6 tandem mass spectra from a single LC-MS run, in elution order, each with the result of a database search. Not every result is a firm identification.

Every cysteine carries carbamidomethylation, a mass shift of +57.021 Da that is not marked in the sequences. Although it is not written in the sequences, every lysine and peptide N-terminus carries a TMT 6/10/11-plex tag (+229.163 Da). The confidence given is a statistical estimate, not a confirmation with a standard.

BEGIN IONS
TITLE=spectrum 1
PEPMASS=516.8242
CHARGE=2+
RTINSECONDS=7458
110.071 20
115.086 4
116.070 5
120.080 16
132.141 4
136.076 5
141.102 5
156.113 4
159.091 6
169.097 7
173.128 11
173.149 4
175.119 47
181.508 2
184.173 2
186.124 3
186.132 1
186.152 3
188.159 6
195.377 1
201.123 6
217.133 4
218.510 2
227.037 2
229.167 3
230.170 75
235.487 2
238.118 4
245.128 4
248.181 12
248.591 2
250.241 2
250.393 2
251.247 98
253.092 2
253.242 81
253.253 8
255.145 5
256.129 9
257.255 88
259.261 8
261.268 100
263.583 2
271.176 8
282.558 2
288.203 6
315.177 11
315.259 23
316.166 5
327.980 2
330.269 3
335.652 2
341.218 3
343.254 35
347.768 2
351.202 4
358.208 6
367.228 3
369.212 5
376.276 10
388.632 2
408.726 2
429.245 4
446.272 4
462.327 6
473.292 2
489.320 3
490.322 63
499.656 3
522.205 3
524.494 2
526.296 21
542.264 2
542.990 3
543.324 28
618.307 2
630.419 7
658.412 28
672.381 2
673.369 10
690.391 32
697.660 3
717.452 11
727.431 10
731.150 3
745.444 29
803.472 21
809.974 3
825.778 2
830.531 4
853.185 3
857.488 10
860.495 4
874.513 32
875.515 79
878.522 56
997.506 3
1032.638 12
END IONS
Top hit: LFPASLR 85%
Precursor error: +0.8 ppm
Intensity explained: 38%
Bond coverage: 6 of 6
Order not shown by the fragments: none
Matched peaks:
y1	175.119
y2	288.203
y4	446.272
y5	543.324
y6	690.391
b1	343.254
b2	490.322
b4	658.412
b5	745.444
y2-NH3	271.176
y3-NH3	358.208
y4-NH3	429.245
y5-NH3	526.296
y6-H2O	672.381
y6-NH3	673.369
b5-H2O	727.431
a1	315.259
a2	462.327
a4	630.419
a5	717.452
parent	1032.638
internal PAS-H2O	238.118
internal PAS	256.129
internal FPA	316.166
internal PASL	369.212
immonium F	120.080
whole tag	230.170

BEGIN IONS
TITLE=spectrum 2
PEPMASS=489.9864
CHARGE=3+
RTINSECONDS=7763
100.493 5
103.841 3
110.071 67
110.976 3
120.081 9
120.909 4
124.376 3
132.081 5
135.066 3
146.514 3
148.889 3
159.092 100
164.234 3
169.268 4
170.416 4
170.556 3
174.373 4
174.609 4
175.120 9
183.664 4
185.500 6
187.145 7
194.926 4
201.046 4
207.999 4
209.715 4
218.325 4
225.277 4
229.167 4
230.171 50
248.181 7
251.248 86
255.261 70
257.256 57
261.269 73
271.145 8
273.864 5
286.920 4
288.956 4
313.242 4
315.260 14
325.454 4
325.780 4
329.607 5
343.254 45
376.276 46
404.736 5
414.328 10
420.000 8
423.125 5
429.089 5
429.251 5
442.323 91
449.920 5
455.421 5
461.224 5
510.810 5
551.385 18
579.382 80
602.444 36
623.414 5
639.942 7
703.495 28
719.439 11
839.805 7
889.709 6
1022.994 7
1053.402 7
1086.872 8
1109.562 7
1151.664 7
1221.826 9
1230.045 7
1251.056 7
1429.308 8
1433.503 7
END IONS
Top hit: IVHWTIIK 75%
Matched peaks:
y1	376.276
y3	602.444
y4	703.495
b1	343.254
b2	442.323
b3	579.382
a1	315.260
a2	414.328
a3	551.385
immonium H	110.071
immonium W	159.092
whole tag	230.171

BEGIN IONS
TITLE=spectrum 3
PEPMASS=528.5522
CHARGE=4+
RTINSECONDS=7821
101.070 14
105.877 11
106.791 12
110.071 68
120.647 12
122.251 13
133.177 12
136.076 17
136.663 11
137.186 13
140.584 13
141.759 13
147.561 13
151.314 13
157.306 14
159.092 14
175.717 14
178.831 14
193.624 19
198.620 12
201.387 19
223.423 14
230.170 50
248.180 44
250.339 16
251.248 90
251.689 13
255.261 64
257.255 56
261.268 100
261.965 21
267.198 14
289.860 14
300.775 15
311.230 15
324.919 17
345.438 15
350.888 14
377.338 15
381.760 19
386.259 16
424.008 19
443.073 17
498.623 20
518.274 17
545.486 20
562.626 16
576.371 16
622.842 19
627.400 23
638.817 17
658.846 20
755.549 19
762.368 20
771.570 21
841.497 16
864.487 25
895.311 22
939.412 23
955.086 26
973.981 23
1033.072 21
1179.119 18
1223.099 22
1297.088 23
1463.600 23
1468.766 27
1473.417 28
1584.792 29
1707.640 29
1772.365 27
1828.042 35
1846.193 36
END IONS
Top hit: not identified

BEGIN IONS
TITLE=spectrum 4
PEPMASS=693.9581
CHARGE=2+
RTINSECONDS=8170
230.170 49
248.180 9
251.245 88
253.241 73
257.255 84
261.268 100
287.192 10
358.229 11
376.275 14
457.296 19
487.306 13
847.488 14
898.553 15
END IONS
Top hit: GAVISLQLK 85%
Precursor error: +0.3 ppm
Intensity explained: 24%
Bond coverage: 5 of 8
Order not shown by the fragments: I4-Q7
Matched peaks:
y1	376.275
b1	287.192
b2	358.229
b3	457.296
b7	898.553
whole tag	230.170

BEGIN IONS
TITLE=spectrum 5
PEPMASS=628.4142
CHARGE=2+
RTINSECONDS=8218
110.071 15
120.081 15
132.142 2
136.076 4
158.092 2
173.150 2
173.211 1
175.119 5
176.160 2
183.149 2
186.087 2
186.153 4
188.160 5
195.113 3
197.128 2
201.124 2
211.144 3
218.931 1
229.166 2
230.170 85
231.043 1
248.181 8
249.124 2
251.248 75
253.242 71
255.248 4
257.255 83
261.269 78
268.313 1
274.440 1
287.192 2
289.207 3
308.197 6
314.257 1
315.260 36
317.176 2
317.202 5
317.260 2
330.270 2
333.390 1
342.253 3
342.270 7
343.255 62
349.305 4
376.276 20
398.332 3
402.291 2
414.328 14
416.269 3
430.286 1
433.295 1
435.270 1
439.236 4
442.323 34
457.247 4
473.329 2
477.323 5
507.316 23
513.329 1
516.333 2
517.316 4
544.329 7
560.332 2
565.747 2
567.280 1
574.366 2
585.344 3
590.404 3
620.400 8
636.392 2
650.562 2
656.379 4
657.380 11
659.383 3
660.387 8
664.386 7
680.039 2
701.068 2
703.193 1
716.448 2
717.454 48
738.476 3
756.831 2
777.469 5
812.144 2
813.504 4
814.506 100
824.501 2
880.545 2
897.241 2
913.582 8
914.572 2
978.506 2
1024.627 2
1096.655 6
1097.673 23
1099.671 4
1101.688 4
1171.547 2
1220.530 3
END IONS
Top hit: IVPPIMK 80%
Matched peaks:
y1	376.276
y2	507.316
y3	620.400
y4	717.454
y5	814.506
y6	913.582
b1	343.255
b2	442.323
b6	880.545
a1	315.260
a2	414.328
internal PPI	308.197
internal PPIM	439.236
whole tag	230.170

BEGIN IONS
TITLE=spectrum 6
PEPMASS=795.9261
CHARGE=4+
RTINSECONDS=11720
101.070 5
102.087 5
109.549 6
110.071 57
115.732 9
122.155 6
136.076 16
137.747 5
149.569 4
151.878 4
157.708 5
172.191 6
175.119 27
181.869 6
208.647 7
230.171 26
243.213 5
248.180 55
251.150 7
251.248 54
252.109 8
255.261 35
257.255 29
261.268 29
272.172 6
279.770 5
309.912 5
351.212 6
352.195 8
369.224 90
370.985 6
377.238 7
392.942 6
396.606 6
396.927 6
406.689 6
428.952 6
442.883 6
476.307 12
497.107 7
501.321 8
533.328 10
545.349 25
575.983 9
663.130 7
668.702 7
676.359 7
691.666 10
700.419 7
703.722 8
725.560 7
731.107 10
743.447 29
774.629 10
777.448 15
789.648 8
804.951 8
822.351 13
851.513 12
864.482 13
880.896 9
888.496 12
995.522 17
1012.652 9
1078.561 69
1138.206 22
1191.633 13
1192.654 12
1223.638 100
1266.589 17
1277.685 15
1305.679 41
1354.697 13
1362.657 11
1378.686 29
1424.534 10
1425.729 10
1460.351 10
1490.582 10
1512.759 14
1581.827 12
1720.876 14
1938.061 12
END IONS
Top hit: none found

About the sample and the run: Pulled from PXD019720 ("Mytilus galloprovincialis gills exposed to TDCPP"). This one is from Mytilus galloprovincialis. The proteins underwent trypsin digestion. Acquisition was done on LTQ Orbitrap Elite.